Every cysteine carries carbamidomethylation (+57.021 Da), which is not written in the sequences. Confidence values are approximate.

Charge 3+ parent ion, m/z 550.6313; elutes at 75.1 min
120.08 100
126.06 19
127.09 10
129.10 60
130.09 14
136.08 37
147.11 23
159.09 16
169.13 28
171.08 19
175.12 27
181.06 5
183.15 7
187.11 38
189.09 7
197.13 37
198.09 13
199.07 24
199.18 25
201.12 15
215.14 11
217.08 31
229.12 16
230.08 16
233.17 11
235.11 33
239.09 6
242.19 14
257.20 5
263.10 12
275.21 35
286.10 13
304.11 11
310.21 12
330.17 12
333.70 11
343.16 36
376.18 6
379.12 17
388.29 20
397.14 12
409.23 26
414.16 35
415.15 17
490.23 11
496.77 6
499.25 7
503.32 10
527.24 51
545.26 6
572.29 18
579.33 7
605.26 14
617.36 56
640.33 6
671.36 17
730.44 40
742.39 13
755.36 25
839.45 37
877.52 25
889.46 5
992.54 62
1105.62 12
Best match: QSSELIDFINDIKK
Chance of being right: 99%
Modifications: none; Chemical formula: C73H120N18O25; Theoretical neutral mass: 1648.8672 Da; Precursor mass error: +2.9 ppm; Neutral mass: 1648.872 Da; Order taken from the database: Q1-L5
Peaks accounted for:
120.08 immonium F
129.10 y1-H2O
130.09 y1-NH3
147.11 y1
189.09 int SE-CO
198.09 b2-H2O
199.07 b2-NH3
201.12 int ID-CO
217.08 int SE
229.12 int ID
230.08 int ND
235.11 int DF-CO
242.19 int IK
257.20 y2-H2O
263.10 int DF
275.21 y2
286.10 b3-NH3
304.11 int SSE
330.17 int SEL
343.16 int IND
376.18 int IDF
388.29 y3
414.16 b4-H2O
415.15 b4-NH3
490.23 int DFIN
496.77 y8 2+
503.32 y4
527.24 b5-H2O
545.26 b5
617.36 y5
640.33 b6-H2O
730.44 y6
755.36 b7-H2O
877.52 y7
992.54 y8
1105.62 y9

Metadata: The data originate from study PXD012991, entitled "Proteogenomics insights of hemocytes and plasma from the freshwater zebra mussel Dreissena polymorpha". In terms of species, the sample is from Dreissena polymorpha. Cleavage enzyme: trypsin. The instrument used was Q Exactive.